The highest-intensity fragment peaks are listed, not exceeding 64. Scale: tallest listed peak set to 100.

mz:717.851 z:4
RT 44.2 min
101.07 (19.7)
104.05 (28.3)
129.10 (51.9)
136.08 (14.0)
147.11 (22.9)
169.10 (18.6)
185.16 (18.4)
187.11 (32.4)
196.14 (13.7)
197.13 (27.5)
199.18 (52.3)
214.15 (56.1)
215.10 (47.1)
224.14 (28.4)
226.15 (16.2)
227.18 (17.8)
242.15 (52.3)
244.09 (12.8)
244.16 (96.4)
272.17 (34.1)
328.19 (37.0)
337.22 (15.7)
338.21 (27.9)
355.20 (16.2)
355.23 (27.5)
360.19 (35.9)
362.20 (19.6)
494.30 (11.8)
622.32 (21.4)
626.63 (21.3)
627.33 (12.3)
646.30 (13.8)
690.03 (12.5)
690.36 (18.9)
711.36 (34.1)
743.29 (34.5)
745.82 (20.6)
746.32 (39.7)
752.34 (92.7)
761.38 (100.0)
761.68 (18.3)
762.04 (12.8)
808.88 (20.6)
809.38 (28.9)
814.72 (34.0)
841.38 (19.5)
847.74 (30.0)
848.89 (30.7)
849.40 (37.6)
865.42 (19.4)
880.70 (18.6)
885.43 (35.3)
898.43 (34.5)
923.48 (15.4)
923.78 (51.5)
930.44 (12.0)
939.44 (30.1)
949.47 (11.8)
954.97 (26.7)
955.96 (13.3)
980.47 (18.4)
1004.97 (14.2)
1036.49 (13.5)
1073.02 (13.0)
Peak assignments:
101.07 → Imm-Q
129.10 → y1-18
136.08 → Imm-Y
147.11 → y1
187.11 → y3(2+)
215.10 → b2
226.15 → y2-18
244.16 → y2
328.19 → b3
355.20 → y3-18
646.30 → y11(2+)
752.34 → y13(2+)
761.38 → y6
808.88 → y14(2+)
809.38 → y14(2+)+i
814.72 → y21(3+)
847.74 → y22(3+)
865.42 → y15(2+)
885.43 → y23(3+)
923.78 → y24(3+)
980.47 → y17(2+)
1073.02 → y19(2+)
Rank 1: VDLVC[Carbamidomethyl]HGKTEIIPDRDGSDPYQEPK
Estimated probability: 0.99
PTMs: carbamidomethylation on C5; Backbone bonds with an ion: 14 of 24; Taxon: Homo sapiens; Observed mass: 2867.375 Da; Order not shown by the fragments: C5-H6, G7-K8, T9-E10, P13-D14, R15-D19, P20-Q22
Another precursor seems to contribute: QLIVGVNKM[Oxidation]DSTEPPYSQK (3+), giving b2 242.15, b3 355.23, y3 362.20, y5 622.32, y8 949.47, y9 1036.49

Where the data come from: organism=Homo sapiens. Sample details: material: ejaculated spermatozoa. Enzymatic digestion was performed using trypsin. Peptide fragmentation: HCD.